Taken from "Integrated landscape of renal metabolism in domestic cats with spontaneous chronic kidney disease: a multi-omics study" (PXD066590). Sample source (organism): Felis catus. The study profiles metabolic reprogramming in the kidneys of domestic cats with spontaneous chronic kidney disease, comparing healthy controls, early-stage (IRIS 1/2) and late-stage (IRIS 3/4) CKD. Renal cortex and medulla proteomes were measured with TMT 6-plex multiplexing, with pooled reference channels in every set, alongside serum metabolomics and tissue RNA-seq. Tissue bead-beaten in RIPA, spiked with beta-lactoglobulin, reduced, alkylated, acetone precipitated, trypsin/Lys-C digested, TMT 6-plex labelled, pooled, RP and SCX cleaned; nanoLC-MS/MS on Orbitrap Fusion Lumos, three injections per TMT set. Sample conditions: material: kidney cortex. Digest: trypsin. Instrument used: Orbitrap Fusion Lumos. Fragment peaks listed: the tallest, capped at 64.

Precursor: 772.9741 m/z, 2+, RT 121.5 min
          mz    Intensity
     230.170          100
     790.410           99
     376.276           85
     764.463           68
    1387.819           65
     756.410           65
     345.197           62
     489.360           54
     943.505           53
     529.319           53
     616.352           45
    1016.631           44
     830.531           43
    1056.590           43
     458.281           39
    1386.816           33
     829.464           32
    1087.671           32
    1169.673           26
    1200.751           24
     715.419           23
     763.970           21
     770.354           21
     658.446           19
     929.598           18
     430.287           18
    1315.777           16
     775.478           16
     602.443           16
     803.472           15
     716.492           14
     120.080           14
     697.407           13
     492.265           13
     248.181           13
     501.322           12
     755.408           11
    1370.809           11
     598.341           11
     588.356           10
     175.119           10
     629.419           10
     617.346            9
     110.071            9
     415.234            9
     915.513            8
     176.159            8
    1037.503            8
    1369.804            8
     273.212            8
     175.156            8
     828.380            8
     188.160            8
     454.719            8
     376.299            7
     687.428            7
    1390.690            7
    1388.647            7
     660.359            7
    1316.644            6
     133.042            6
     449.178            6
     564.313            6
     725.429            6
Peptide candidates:
1. (tmt)-DLASVNNLLK(tmt) - 0.99
Mods: a TMT 6/10/11-plex tag on the N-terminus and a TMT 6/10/11-plex tag on K10 | Calculated mass: 1543.9339 Da | From protein: Spectrin alpha, non-erythrocytic 1 (SPTAN1, A0ABI8AFI9) | Protein positions: 1694-1703 | Neutral mass: 1543.934 Da | Order not shown by the fragments: none
Assigned peaks: 230.170 intact tag | 376.276 y1 | 764.463 prec-NH3²⁺ | 345.197 b1 | 489.360 y2 | 943.505 b7 | 529.319 b3 | 616.352 b4 | 1016.631 y7 | 830.531 y5 | 1056.590 b8 | 458.281 b2 | 829.464 b6 | 1087.671 y8 | 1169.673 b9 | 1200.751 y9 | 715.419 b5 | 763.970 prec-H2O²⁺ | 929.598 y6 | 430.287 a2 | 602.443 y3 | 716.492 y4 | 697.407 b5-H2O | 501.322 a3 | 598.341 b4-H2O | 588.356 a4 | 915.513 a7 | 687.428 a5